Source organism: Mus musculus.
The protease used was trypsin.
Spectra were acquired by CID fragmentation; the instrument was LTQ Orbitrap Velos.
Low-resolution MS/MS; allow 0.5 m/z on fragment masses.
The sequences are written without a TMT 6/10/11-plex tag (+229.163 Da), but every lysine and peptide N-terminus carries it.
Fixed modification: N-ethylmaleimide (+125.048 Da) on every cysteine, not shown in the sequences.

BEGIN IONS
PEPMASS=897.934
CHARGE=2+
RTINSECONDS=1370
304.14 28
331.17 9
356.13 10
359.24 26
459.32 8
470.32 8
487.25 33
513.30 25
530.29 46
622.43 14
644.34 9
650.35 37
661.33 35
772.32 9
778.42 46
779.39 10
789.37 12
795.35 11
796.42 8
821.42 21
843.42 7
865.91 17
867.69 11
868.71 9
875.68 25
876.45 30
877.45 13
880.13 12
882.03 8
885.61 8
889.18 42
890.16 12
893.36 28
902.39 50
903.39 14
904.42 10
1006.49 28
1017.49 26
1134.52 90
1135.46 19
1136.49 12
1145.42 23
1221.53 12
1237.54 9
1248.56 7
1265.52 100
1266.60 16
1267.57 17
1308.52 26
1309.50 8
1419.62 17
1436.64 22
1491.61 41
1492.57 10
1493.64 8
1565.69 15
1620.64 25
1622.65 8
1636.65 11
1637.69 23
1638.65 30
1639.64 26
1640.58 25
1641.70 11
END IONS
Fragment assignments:
304.14  y(2)
331.17  a(1)
359.24  b(1)
459.32  a(2)
470.32  b(2)-17
487.25  b(2)
513.30  y(4)-17
530.29  y(4)
622.43  a(3)
644.34  y(5)-17
650.35  b(3)
661.33  y(5)
772.32  y(6)-17
778.42  b(4)
779.39  b(4)+i
789.37  y(6)
876.45  b(5)-17
877.45  b(5)-17+i
889.18  parent-18^2
893.36  b(5)
902.39  y(7)
903.39  y(7)+i
1006.49  b(6)
1017.49  y(8)
1134.52  b(7)
1135.46  b(7)+i
1145.42  y(9)
1237.54  a(8)
1248.56  b(8)-17
1265.52  b(8)
1266.60  b(8)+i
1308.52  y(10)
1309.50  y(10)+i
1419.62  y(11)-17
1436.64  y(11)
1491.61  b(10)
1492.57  b(10)+i
1620.64  b(11)
Putative IDs:
#1 EQYQDLQMPEER [almost certain]
Mods: only the fixed ones | Chemical formula: C73[13C]4H120N19[15N]O27S | Theoretical neutral mass: 1793.8457 Da | Matched intensity: 73% | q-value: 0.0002 | Protein match: Plakophilin-2 (Pkp2, Q9CQ73) | Position in protein: 571-582 | Residues the ladder does not order: P9-E10